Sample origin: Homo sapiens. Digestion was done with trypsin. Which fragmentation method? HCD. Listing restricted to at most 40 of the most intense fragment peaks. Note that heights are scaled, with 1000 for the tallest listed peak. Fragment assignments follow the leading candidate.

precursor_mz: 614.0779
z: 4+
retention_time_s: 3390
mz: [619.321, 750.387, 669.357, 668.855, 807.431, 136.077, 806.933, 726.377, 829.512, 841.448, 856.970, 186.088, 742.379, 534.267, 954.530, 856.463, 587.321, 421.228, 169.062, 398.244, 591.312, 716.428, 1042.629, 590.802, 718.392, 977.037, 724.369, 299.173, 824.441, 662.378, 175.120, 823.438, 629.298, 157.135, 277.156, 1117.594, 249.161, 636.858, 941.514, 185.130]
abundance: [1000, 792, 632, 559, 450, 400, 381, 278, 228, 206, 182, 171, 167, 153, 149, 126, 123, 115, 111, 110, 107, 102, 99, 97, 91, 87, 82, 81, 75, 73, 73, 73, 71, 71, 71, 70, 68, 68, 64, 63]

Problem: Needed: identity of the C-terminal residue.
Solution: The residue is arginine (R).

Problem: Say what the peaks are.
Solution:
136.077: Y immonium
157.135: int(LA-CO)
169.062: b2-NH3
175.120: y1
185.130: int(LA)
186.088: b2
249.161: int(LY-CO)
277.156: int(LY)
534.267: y9(2+)
587.321: y11-CH4SO(2+)
619.321: y11(2+)
629.298: b7
636.858: y12-CH4SO(2+)
662.378: y6-CH4SO
668.855: y12(2+)
669.357: y12(2+) M+1
718.392: y20(3+)
724.369: b8-H2O
726.377: y6
742.379: b8
750.387: y13(2+)
806.933: y14(2+)
807.431: y14(2+) M+1
823.438: b9-H2O
824.441: b9-H2O M+1
841.448: b9
856.463: y15(2+)
856.970: y15(2+) M+1
954.530: b10
977.037: y18(2+)
1117.594: b11

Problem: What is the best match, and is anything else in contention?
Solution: GQDSLAGLVLYVGLFGHPGM[Oxidation]LHR
Confidence: 99%

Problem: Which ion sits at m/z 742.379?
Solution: m/z 742.379 is b8: the first 8 residues (GQDSLAGL), charge 1+.

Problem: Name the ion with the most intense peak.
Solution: m/z 619.321 is labelled y11(2+), which refers to the last 11 residues (GLFGHPGMLHR), charge 2+.

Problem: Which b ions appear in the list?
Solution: b2, b7, b8, b9, b10 and b11.

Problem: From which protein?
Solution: SHC-transforming protein 4 (SHC4, Q6S5L8), residues 5 to 27.